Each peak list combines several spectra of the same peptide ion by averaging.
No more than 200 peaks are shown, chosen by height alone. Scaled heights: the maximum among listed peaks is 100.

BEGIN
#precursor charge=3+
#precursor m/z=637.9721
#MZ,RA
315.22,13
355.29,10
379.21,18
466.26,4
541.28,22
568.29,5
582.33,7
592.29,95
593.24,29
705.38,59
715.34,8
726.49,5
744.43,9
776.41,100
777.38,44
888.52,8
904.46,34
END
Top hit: Q[Gln->pyro-Glu]GIPLDAGSWQAIC[Carbamidomethyl]DAAR, good, 90%
Modifications: cyclisation to pyroglutamate on Q1 and carbamidomethylation on C14
Theoretical neutral mass: 1910.8945 Da
Source protein: Hydroxycarboxylate dehydrogenase B (hcxB, P30178)
Location: 326-343
Order not fixed by the main ion series: Q1-P4, L5-W10, C14-R18
Explained peaks: 379.21: b4, 592.29: y5, 593.24: y5 13C, 705.38: y6, 776.41: y7, 777.38: y7 13C, 904.46: y8

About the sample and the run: Sample organism: Escherichia coli. These are HCD spectra. The fragment scans are low resolution (about ±0.5 m/z).